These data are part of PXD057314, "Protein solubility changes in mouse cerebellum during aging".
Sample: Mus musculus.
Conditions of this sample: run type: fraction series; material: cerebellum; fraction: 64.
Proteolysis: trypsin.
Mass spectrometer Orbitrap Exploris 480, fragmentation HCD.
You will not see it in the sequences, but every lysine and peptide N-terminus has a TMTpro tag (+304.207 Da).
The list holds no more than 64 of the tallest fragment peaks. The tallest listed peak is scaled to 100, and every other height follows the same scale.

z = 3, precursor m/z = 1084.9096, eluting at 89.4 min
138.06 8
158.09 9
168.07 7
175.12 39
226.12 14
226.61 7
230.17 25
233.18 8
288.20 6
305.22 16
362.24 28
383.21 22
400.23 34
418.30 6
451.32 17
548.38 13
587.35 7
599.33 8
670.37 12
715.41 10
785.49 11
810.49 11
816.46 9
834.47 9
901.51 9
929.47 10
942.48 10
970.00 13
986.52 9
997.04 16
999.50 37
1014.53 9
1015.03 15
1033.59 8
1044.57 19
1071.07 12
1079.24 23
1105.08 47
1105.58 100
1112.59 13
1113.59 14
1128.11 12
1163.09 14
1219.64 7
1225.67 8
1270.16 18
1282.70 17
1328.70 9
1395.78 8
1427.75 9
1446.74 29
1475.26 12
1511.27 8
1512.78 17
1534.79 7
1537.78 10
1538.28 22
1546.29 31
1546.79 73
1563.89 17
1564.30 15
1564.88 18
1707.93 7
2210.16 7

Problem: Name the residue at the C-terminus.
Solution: Arginine (R)

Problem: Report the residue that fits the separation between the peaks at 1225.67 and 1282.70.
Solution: Taking the difference yields 57.03, in agreement with glycine (G), residue mass 57.02.

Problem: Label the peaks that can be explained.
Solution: y1+ (175.12); y4+ (400.23); y6+ (599.33); y7+ (670.37); y10+ (942.48); y11+ (999.50); y12+ (1112.59); y13+ (1225.67); y14+ (1282.70); y15+ (1395.78); y19+ (1707.93); y21++ (997.04); y23++ (1105.08); b1+ (362.24); b3+ (587.35); b4+ (715.41); b5+ (816.46); b7+ (1044.57); b15++ (929.47); b17++ (1014.53); b18++ (1071.07); y1-NH3+ (158.09); y4-NH3+ (383.21); b8-H2O+ (1113.59); b22-NH3++ (1219.64); precursor-NH3+++ (1079.24); PQ internal (226.12); whole tag (305.22); b17++ M+1 (1015.03); y23++ M+1 (1105.58)

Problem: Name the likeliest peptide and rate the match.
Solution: GPQQTLDSEREGSPALGLLGGSQAAQPGAR, 0.99